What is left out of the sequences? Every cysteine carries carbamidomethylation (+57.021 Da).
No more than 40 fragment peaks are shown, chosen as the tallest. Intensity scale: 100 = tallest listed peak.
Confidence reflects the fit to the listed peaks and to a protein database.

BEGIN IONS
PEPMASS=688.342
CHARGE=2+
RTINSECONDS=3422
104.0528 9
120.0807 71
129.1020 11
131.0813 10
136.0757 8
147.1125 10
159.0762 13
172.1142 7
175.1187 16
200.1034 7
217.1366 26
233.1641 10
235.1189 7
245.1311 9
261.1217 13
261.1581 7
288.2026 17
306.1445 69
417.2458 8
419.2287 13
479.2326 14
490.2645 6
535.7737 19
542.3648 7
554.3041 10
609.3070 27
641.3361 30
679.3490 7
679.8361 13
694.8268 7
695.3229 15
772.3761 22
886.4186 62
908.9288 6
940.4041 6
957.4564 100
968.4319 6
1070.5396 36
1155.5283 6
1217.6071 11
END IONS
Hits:
- SAFLANMSHEIR: high, 98%
PTMs: none
Calculated mass: 1374.6714 Da
Bond coverage: 10 of 11
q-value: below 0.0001
Precursor neutral mass: 1374.669 Da
Ion assignments: immonium M (104.05); immonium F (120.08); a2 (131.08); b2 (159.08); y1 (175.12); internal FL-CO (233.16); internal FL (261.16); y2 (288.20); b3 (306.14); y3 (417.25); b4 (419.23); y8^2 (479.23); b5 (490.26); y9^2 (535.77); y4 (554.30); y10^2 (609.31); y5 (641.34); y6 (772.38); y7 (886.42); y8 (957.46); y9 (1070.54); y10 (1217.61)

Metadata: Enzymatic digestion was performed using trypsin. The fragmentation method was HCD, and the measurements were made on Orbitrap Exploris 480.